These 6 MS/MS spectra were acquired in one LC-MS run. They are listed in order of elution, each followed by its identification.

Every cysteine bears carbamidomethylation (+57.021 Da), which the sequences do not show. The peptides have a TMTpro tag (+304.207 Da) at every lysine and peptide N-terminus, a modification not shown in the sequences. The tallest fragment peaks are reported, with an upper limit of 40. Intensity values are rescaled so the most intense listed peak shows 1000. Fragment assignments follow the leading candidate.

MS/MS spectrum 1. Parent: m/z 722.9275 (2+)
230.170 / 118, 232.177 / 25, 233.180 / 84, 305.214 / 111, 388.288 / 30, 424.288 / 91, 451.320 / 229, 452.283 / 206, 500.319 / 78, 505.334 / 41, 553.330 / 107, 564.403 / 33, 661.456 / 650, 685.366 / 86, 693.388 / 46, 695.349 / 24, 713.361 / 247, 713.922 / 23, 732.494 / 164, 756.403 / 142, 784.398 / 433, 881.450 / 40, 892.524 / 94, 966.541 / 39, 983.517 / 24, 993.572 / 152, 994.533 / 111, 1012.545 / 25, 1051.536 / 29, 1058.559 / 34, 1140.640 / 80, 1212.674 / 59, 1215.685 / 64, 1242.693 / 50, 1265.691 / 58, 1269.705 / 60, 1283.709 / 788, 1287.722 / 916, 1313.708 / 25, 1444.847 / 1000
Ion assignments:
m/z 305.214: intact tag
m/z 424.288: a1
m/z 451.320: y1
m/z 452.283: b1
m/z 553.330: b2
m/z 564.403: y2
m/z 661.456: y3
m/z 685.366: a3
m/z 695.349: b3-H2O
m/z 713.361: b3
m/z 713.922: precursor-H2O++
m/z 732.494: y4
m/z 756.403: a4
m/z 784.398: b4
m/z 881.450: b5
m/z 892.524: y5
m/z 966.541: a6
m/z 993.572: y6
m/z 994.533: b6
m/z 1444.847: precursor
Putative peptide: FTCAPLK (99%)
Elemental formula: C54[13C]14H111N11[15N]4O16S; Cleavages seen: 6 of 6

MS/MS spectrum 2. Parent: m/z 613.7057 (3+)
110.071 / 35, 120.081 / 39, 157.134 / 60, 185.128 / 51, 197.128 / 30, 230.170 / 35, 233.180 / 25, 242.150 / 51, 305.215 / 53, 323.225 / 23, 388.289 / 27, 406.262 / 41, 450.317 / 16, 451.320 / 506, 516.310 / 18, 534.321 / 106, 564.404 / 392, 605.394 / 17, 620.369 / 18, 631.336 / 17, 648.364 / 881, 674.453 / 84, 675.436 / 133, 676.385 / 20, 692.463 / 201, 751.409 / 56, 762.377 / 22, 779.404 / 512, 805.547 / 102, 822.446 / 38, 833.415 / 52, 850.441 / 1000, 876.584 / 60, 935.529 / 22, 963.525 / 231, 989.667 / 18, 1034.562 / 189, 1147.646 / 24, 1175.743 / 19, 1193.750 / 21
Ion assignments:
m/z 157.134: int. AL-CO
m/z 185.128: int. AL
m/z 242.150: int. LQ
m/z 305.215: intact tag
m/z 406.262: b1
m/z 451.320: y1
m/z 516.310: b2-H2O
m/z 534.321: b2
m/z 564.404: y2
m/z 620.369: a3
m/z 631.336: b3-NH3
m/z 648.364: b3
m/z 674.453: y3-H2O
m/z 675.436: y3-NH3
m/z 692.463: y3
m/z 751.409: a4
m/z 762.377: b4-NH3
m/z 779.404: b4
m/z 805.547: y4
m/z 822.446: a5
m/z 833.415: b5-NH3
m/z 850.441: b5
m/z 876.584: y5
m/z 935.529: a6
m/z 963.525: b6
m/z 989.667: y6
m/z 1034.562: b7
m/z 1147.646: b8
Putative peptide: TQNMALALQLK (99%)
Elemental formula: C69[13C]14H145N17[15N]4O22S; Cleavages seen: 10 of 10

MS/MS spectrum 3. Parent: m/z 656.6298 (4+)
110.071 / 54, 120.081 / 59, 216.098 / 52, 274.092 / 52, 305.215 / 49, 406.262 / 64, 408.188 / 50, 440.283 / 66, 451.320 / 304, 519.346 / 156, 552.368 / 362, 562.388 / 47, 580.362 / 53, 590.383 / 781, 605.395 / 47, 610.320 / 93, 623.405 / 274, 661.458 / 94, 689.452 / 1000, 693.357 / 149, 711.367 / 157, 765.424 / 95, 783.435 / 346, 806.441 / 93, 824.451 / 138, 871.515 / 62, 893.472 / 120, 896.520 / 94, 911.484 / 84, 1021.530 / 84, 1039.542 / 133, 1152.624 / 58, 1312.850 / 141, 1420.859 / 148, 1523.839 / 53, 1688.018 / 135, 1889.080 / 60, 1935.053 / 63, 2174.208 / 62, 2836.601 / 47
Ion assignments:
m/z 216.098: int. SQ
m/z 305.215: intact tag
m/z 406.262: b1
m/z 451.320: y1
m/z 519.346: b2
m/z 552.368: y2
m/z 562.388: a3
m/z 590.383: b3
m/z 605.395: y3-H2O
m/z 623.405: y3
m/z 661.458: a4
m/z 689.452: b4
m/z 765.424: y4-H2O
m/z 783.435: y4
m/z 896.520: y5
m/z 1935.053: y16
Putative peptide: TLAVPPGSSIATLSQLCATK (90%)
Elemental formula: C103[13C]14H201N25[15N]4O35S; Cleavages seen: 9 of 19; Source protein: Ras and Rab interactor 1 (Rin1, P97680); Residues: 643-662

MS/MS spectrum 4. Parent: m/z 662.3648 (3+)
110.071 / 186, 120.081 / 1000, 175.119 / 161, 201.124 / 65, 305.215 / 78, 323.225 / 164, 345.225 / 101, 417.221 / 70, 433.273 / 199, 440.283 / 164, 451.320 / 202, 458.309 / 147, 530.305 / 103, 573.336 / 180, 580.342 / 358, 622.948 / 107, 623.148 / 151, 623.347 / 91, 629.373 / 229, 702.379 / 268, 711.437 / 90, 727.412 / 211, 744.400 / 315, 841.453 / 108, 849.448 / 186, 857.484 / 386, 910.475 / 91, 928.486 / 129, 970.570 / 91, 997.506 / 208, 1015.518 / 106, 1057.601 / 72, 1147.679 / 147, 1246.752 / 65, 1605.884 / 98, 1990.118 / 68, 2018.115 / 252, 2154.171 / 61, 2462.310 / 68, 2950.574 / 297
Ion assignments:
m/z 120.081: imm F
m/z 175.119: y1
m/z 201.124: int. SI
m/z 305.215: intact tag
m/z 417.221: y3
m/z 433.273: b1
m/z 530.305: y4
m/z 580.342: b2
m/z 629.373: y5
m/z 727.412: b3
m/z 744.400: y6
m/z 841.453: b4
m/z 857.484: y7
m/z 910.475: b5-H2O
m/z 928.486: b5
m/z 970.570: y8
m/z 997.506: b6-H2O
m/z 1015.518: b6
m/z 1057.601: y9
Putative peptide: QFFNSSIIDVLNQR (99%)
Elemental formula: C83[13C]7H142N22[15N]2O26; Cleavages seen: 12 of 13; Source protein: Cytoplasmic dynein 2 heavy chain 1 (Dync2h1, Q9JJ79); Residues: 3945-3958

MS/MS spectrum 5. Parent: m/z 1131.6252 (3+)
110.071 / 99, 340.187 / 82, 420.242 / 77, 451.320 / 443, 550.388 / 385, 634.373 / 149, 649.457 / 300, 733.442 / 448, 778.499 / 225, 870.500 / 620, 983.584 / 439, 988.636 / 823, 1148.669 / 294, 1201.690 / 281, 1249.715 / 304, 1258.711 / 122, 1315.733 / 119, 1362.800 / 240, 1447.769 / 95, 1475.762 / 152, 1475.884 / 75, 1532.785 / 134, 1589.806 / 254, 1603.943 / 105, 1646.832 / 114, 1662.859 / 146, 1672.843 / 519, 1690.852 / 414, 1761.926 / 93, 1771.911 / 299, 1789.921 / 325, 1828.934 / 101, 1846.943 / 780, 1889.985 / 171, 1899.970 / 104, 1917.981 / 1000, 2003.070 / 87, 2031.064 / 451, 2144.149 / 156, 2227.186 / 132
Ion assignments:
m/z 110.071: imm H
m/z 340.187: int. PLE
m/z 420.242: b1
m/z 451.320: y1
m/z 550.388: y2
m/z 634.373: b3
m/z 649.457: y3
m/z 733.442: b4
m/z 778.499: y4
m/z 870.500: b5
m/z 983.584: b6
m/z 988.636: y6
m/z 1148.669: y7
m/z 1201.690: b8
m/z 1249.715: y8
m/z 1258.711: b9
m/z 1315.733: b10
m/z 1362.800: y9
m/z 1447.769: a11
m/z 1475.762: b11
m/z 1475.884: y10
m/z 1532.785: b12
m/z 1589.806: b13
m/z 1603.943: y12
m/z 1662.859: a14
m/z 1672.843: b14-H2O
m/z 1690.852: b14
m/z 1761.926: a15
m/z 1771.911: b15-H2O
m/z 1789.921: b15
m/z 1828.934: b16-H2O
m/z 1846.943: b16
m/z 1889.985: a17
m/z 1899.970: b17-H2O
m/z 1917.981: b17
m/z 2003.070: a18
m/z 2031.064: b18
m/z 2144.149: b19
m/z 2227.186: b20-H2O
Putative peptide: DTLVHLFAGGCGGTVGAILTCPLEVVK (99%)
Elemental formula: C139[13C]14H252N34[15N]4O43S2; Cleavages seen: 23 of 26

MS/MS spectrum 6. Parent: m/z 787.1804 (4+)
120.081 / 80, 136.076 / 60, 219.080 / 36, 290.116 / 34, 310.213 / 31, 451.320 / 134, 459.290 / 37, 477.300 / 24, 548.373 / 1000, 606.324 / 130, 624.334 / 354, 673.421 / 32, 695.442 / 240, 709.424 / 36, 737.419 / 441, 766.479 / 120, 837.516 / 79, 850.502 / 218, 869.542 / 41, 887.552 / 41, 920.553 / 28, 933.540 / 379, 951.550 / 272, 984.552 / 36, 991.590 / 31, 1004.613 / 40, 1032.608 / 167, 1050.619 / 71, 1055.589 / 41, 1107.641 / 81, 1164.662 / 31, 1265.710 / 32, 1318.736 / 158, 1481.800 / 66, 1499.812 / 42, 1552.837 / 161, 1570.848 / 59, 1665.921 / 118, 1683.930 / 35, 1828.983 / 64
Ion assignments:
m/z 120.081: imm F
m/z 136.076: imm Y
m/z 219.080: int. AM(ox)
m/z 290.116: int. AM(ox)A
m/z 451.320: y1
m/z 459.290: b2-H2O
m/z 477.300: b2
m/z 548.373: y2
m/z 606.324: b3-H2O
m/z 624.334: b3
m/z 673.421: b4-CH4SO
m/z 695.442: y3
m/z 709.424: a4
m/z 737.419: b4
m/z 766.479: y4
m/z 837.516: y5
m/z 850.502: b5
m/z 887.552: b6-CH4SO
m/z 920.553: y6-CH4SO
m/z 933.540: b6-H2O
m/z 951.550: b6
m/z 984.552: y6
m/z 991.590: y7-CH4SO
m/z 1032.608: b7-H2O
m/z 1050.619: b7
m/z 1055.589: y7
m/z 1107.641: b8
m/z 1164.662: b9
m/z 1265.710: b10
m/z 1318.736: b11-H2O
m/z 1481.800: b12-H2O
m/z 1499.812: b12
m/z 1552.837: b13-H2O
m/z 1570.848: b13
m/z 1665.921: b14-H2O
m/z 1683.930: b14
m/z 1828.983: b15-H2O
Putative peptide: ATM(ox)LLTVGGTAYAIYMLAM(ox)AAFPK (99%)
Elemental formula: C132[13C]14H235N27[15N]4O38S3; Cleavages seen: 19 of 23

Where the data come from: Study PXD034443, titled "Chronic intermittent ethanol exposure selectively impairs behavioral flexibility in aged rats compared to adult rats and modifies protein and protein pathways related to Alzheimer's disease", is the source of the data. Organism: Rattus norvegicus. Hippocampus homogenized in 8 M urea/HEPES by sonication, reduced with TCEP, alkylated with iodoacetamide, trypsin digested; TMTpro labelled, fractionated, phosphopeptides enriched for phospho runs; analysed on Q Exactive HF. Recorded for this sample: material: hippocampus; time: aged (70 weeks old at start); tmt mix: ethanol gavage and water gavage rats; fraction: 5. Cleavage enzyme: trypsin. The instrument in this experiment was Q Exactive HF.